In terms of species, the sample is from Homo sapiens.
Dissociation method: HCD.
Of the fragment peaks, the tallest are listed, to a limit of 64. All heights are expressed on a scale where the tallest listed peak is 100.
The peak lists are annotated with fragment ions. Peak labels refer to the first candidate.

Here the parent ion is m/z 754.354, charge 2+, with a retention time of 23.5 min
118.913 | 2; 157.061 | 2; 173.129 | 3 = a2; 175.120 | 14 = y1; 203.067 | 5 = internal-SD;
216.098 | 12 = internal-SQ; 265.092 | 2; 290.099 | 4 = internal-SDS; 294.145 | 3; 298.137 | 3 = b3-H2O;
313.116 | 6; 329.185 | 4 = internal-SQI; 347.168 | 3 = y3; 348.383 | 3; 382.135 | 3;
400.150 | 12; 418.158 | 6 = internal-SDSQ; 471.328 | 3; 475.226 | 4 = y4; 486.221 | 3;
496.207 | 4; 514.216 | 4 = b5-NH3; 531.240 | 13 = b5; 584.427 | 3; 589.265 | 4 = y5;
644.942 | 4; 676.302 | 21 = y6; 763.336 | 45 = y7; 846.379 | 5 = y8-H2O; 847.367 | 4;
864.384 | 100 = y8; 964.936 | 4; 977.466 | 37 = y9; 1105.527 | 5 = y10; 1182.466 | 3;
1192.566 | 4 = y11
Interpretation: ISDSQITSSNQGDR (99%)
PTMs: none; Elemental formula: C58H98N20O27; Monoisotopic mass: 1506.6910 Da; Measured neutral mass: 1506.693 Da